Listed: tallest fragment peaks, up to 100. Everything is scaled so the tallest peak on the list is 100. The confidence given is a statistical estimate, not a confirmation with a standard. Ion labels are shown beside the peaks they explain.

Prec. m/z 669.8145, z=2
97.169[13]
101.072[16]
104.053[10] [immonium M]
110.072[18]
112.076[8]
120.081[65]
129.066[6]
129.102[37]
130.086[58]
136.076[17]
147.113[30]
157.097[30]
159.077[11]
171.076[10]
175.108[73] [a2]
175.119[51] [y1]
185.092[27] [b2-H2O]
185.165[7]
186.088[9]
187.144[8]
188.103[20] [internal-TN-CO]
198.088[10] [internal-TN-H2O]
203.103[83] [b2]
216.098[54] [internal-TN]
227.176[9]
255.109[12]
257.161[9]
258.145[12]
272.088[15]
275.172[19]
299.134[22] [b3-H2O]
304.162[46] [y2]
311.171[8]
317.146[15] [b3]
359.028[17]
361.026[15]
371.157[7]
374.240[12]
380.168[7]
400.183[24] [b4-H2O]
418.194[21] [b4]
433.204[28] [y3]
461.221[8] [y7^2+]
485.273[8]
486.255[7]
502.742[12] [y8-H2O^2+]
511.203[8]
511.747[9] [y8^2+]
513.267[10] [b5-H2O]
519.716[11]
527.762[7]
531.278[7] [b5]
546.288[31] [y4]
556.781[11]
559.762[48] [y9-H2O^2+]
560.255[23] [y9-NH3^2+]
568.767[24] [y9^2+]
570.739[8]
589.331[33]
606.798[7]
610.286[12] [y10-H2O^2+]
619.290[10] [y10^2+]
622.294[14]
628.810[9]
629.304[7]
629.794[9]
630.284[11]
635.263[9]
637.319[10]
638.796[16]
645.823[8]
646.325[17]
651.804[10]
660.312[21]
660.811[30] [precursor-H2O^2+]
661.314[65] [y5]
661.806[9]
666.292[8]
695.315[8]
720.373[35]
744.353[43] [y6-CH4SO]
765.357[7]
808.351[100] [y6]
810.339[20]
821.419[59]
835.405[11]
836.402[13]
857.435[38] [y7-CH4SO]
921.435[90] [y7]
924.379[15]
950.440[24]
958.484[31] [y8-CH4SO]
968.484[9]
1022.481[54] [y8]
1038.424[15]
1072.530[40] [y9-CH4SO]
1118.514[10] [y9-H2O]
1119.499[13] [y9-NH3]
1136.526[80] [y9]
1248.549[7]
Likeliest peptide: TTNTLM(+15.99)DLEER (confidence 0.99)
Precursor mass error: +0.9 ppm | Explained intensity: 57% | Protein: Aluminum tubes, isoform G (alt, Q960Y8) | Protein positions: 834-844 | Observed mass: 1337.614 Da | Residues whose order the peaks leave open: none

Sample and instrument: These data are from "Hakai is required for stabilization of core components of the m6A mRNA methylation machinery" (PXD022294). Taxon: Drosophila melanogaster. Conditions of this sample: strain: S2R+; material: cells; genotype: control knockdown (lacZ dsRNA). Protease used: trypsin. Data were collected with HCD fragmentation on Q Exactive Plus.